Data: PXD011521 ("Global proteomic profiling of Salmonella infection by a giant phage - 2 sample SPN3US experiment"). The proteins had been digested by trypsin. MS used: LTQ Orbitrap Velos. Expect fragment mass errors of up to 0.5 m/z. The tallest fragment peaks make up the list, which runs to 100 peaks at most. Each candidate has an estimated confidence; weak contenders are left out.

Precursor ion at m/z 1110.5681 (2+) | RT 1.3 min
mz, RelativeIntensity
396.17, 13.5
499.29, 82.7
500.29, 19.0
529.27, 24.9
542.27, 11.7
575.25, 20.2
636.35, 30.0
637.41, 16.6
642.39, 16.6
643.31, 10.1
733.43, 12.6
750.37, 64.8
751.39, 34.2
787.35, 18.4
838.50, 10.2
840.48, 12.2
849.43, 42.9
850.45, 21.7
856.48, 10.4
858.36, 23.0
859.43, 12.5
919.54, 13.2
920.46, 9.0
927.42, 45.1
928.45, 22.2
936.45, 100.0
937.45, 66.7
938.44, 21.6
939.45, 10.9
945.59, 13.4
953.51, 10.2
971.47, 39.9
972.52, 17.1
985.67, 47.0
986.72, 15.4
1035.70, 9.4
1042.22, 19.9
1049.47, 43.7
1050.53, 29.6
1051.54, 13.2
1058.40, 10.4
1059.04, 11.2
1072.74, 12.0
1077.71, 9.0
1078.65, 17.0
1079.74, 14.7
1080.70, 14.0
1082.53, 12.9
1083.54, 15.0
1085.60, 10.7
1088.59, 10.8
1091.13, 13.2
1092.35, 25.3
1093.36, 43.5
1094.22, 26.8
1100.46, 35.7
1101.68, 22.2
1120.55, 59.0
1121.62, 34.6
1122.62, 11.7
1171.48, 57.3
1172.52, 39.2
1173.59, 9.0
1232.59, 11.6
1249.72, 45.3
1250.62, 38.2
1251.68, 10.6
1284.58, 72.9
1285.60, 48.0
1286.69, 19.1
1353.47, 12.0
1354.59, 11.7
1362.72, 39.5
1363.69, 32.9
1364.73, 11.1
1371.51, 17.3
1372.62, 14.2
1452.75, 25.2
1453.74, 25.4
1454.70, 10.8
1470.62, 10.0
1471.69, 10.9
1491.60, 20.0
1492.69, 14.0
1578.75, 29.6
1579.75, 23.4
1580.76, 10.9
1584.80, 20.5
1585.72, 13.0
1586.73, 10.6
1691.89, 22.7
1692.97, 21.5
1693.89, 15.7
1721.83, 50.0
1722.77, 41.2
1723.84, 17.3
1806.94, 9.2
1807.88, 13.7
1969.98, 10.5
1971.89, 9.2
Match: HLYDLSELEALSVNHPNLR [almost certain, 99%]
Mods: none
Theoretical neutral mass: 2219.1335 Da
Mass error: -5.3 ppm
Bonds covered: 14 of 18
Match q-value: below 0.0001
Precursor neutral mass: 2219.122 Da
Labelled peaks:
499.29	y4+
636.35	y5+
750.37	y6+
849.43	y7+
936.45	y8+
1049.47	y9+
1120.55	y10+
1249.72	y11+
1362.72	y12+
1578.75	y14+
1691.89	y15+
1806.94	y16+
1969.98	y17+
985.67	y17++
1042.22	y18++
529.27	b4+
642.39	b5+
858.36	b7+
971.47	b8+
1100.46	b9+
1171.48	b10+
1284.58	b11+
1371.51	b12+
1470.62	b13+
1584.80	b14+
1721.83	b15+
1232.59	y11-NH3+
396.17	b3-H2O+
953.51	b8-H2O+
1082.53	b9-H2O+
1452.75	b13-H2O+
500.29	y4+ 13C
637.41	y5+ 13C
751.39	y6+ 13C
850.45	y7+ 13C
859.43	b7+ 13C
937.45	y8+ 13C
972.52	b8+ 13C
1050.53	y9+ 13C
1121.62	y10+ 13C
1172.52	b10+ 13C
1250.62	y11+ 13C
1285.60	b11+ 13C
1363.69	y12+ 13C
1372.62	b12+ 13C
1471.69	b13+ 13C
1579.75	y14+ 13C
1585.72	b14+ 13C
1692.97	y15+ 13C
1722.77	b15+ 13C